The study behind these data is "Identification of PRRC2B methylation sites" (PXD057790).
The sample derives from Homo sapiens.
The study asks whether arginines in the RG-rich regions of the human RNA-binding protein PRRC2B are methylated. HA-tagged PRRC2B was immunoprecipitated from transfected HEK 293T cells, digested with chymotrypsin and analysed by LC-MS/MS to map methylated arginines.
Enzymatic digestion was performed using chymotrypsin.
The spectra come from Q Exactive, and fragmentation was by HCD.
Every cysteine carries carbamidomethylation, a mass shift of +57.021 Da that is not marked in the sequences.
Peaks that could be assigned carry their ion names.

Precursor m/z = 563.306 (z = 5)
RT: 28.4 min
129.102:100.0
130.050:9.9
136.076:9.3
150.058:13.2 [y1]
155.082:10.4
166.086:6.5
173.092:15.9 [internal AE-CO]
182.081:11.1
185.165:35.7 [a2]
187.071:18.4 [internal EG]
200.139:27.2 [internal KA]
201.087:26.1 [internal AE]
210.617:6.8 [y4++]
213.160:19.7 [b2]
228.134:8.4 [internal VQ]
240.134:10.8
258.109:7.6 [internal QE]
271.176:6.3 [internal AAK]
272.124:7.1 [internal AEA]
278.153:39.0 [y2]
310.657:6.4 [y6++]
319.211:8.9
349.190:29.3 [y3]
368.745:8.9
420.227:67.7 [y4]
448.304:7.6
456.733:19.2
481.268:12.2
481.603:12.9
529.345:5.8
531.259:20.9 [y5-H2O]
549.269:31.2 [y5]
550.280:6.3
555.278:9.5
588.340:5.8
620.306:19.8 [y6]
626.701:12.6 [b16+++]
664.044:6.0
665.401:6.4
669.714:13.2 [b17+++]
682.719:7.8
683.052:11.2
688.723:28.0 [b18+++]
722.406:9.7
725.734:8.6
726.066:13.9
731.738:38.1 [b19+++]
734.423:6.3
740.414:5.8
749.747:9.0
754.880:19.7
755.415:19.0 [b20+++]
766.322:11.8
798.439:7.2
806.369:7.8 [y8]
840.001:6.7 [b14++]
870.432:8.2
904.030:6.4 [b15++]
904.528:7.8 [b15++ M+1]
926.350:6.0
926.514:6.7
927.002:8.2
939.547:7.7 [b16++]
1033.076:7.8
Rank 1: LVEKAKQEQRQKIVQAEGEAEAAKM [secure]
Mods: none
Explained intensity: 57%
Backbone bonds with an ion: 12 of 24
Organism: Homo sapiens
Peptide ends: one end was not made by the enzyme